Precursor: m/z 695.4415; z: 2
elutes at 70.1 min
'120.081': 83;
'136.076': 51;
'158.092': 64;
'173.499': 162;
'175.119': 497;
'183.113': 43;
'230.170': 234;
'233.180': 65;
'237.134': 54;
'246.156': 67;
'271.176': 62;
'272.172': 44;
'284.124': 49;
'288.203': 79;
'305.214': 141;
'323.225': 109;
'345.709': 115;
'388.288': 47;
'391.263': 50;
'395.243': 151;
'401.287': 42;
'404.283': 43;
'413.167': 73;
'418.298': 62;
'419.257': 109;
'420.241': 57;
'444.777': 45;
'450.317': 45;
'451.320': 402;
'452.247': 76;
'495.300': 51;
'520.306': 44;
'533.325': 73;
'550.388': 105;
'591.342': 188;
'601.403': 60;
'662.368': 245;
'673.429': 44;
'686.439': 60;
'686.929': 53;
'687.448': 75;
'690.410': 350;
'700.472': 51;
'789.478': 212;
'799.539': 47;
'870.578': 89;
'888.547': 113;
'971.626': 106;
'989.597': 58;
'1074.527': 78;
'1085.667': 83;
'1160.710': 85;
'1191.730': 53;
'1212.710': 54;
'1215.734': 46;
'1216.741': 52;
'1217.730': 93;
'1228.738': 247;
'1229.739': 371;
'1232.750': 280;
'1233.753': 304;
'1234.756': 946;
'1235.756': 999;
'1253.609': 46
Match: (tmtpro)-NTAVVVTLLR (very strong, 99%)
Calculated mass: 1388.8676 Da | Error: +0.6 ppm | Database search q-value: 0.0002 | Protein: Protein TANC1 (Tanc1, Q6F6B3) | Location: 1246-1255 | Protein's organism: Rattus norvegicus
Peak assignments:
'120.081': 83 <?>;
'136.076': 51 <?>;
'158.092': 64 <y(1)-NH3+>;
'173.499': 162 <?>;
'175.119': 497 <y(1)+>;
'183.113': 43 <?>;
'230.170': 234 <?>;
'233.180': 65 <?>;
'237.134': 54 <?>;
'246.156': 67 <?>;
'271.176': 62 <y(2)-NH3+>;
'272.172': 44 <?>;
'284.124': 49 <?>;
'288.203': 79 <y(2)+>;
'305.214': 141 <cleaved tag>;
'323.225': 109 <?>;
'345.709': 115 <?>;
'388.288': 47 <?>;
'391.263': 50 <a(1)+>;
'395.243': 151 <?>;
'401.287': 42 <y(3)+>;
'404.283': 43 <?>;
'413.167': 73 <?>;
'418.298': 62 <?>;
'419.257': 109 <b(1)+>;
'420.241': 57 <?>;
'444.777': 45 <?>;
'450.317': 45 <?>;
'451.320': 402 <?>;
'452.247': 76 <?>;
'495.300': 51 <?>;
'520.306': 44 <b(2)+>;
'533.325': 73 <?>;
'550.388': 105 <?>;
'591.342': 188 <b(3)+>;
'601.403': 60 <y(5)+>;
'662.368': 245 <?>;
'673.429': 44 <?>;
'686.439': 60 <prec-H2O++>;
'686.929': 53 <prec-NH3++>;
'687.448': 75 <?>;
'690.410': 350 <b(4)+>;
'700.472': 51 <y(6)+>;
'789.478': 212 <b(5)+>;
'799.539': 47 <y(7)+>;
'870.578': 89 <y(8)+>;
'888.547': 113 <b(6)+>;
'971.626': 106 <y(9)+>;
'989.597': 58 <b(7)+>;
'1074.527': 78 <?>;
'1085.667': 83 <?>;
'1160.710': 85 <?>;
'1191.730': 53 <?>;
'1212.710': 54 <?>;
'1215.734': 46 <?>;
'1216.741': 52 <?>;
'1217.730': 93 <?>;
'1228.738': 247 <?>;
'1229.739': 371 <?>;
'1232.750': 280 <?>;
'1233.753': 304 <?>;
'1234.756': 946 <?>;
'1235.756': 999 <?>;
'1253.609': 46 <?>

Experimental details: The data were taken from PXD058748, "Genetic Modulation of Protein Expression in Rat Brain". The sample analysed here came from Rattus norvegicus. Sample details: material: whole brain. The proteins had been digested by trypsin. Acquisition: HCD on Orbitrap Fusion.